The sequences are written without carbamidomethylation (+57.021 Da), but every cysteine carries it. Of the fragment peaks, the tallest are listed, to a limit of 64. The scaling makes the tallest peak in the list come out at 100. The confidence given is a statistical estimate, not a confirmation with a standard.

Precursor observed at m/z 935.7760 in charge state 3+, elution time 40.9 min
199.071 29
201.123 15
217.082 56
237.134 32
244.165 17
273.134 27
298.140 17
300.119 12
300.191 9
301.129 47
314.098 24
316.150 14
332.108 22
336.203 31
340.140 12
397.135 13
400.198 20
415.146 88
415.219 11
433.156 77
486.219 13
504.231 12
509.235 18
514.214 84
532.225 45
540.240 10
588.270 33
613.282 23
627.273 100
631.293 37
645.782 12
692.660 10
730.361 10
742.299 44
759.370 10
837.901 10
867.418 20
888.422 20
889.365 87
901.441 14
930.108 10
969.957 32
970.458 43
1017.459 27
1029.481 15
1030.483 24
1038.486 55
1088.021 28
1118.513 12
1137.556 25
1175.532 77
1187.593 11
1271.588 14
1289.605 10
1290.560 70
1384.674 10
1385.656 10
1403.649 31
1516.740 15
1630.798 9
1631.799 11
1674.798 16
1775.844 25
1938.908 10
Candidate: DTDTVVVHYTGTLIDGTKFDSSYDR
Estimated probability: 99%
Modifications: none
Molecular formula: C122H185N31O45
Monoisotopic mass: 2804.3141 Da
Protein match: Peptidyl-prolyl cis-trans isomerase (fkpA, B6EPR0)
Position in protein: 171-195
Measured neutral mass: 2804.306 Da
Stretches of unproven order: D1-T2, G11-T12, S22-R25
Peak annotations: y5 627.273; b4-H2O 415.146; y7 889.365; b5-H2O 514.214; b4 433.156; y10 1175.532; y11 1290.560; b2 217.082; y18 2+ 1038.486; int. HY 301.129; b5 532.225; y6 742.299; y17 2+ isotope 970.458; b6 631.293; y10 2+ 588.270; int. VH 237.134; y17 2+ 969.957; int. VVH 336.203; y12 1403.649; b2-H2O 199.071; y19 2+ 1088.021; y8 1017.459; int. HY-CO 273.134; y16 1775.844; y20 2+ 1137.556; b3-H2O 314.098; b9 1030.483; b6-H2O 613.282; b3 332.108; int. VHY 400.198; b8 867.418; y16 2+ 888.422; y8 2+ 509.235; int. DTV-H2O 298.140; y15 1674.798; y13 1516.740; int. TV 201.123; y18-H2O 2+ 1029.481; int. DTV 316.150; b12-H2O 1271.588; y11 2+ 645.782; y9 1118.513; a5 504.231; b15 isotope 1631.799; int. DTVV 415.219; b13-H2O 1384.674; y17 1938.908; prec-NH3 3+ 930.108; b12 1289.605; y4 540.240; b7 730.361; y15 2+ 837.901; b15 1630.798; int. TVV 300.191

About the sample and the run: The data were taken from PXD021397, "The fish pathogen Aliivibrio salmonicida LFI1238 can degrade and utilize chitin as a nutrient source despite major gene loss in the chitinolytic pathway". The analysed material came from Aliivibrio salmonicida LFI1238. Experimental condition: strain: LFI1238; medium: minimal medium with 1% beta-chitin as sole carbon source; time: mid-exponential phase. The enzyme used for digestion was trypsin. Setup: Q Exactive, HCD.